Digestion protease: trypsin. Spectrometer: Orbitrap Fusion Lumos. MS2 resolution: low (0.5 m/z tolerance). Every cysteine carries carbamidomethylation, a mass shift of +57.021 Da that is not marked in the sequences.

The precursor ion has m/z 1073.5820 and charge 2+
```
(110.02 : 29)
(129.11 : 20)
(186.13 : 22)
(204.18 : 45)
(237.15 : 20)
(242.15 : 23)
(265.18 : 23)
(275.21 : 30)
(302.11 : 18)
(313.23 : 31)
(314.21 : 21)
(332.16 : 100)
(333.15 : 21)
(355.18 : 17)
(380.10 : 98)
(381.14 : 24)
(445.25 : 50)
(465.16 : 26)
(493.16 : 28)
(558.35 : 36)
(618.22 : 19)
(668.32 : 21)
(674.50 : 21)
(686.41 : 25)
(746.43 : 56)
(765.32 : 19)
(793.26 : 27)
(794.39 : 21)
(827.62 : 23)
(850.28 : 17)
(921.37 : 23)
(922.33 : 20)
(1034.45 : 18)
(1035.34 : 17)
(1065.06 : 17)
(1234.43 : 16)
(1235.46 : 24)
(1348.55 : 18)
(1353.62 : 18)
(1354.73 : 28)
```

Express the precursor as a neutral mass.
It comes to 2145.149 Da, via (m/z − 1.00728) × 2.

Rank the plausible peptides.
TYDIYHGALAELIQLLGAGK (99%)

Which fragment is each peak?
y2 = 204.18 | y3 = 275.21 | y4 = 332.16 | y5 = 445.25 | y6 = 558.35 | y7 = 686.41 | y15²⁺ = 746.43 | y16²⁺ = 827.62 | b2 = 265.18 | b3 = 380.10 | b4 = 493.16 | b6 = 793.26 | b7 = 850.28 | b8 = 921.37 | b9 = 1034.45 | b11 = 1234.43 | b12²⁺ = 674.50 | y1-H2O = 129.11 | y2-H2O = 186.13 | a2 = 237.15 | a4 = 465.16 | a6 = 765.32 | y7-H2O or y14-H2O²⁺ = 668.32 | imm(H) = 110.02 | b3+i = 381.14

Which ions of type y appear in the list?
y2, y3, y4, y5, y6, y7, y15 and y16.

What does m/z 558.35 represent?
You are looking at y6 at m/z 558.35, which corresponds to the last 6 residues (LLGAGK), charge 1+.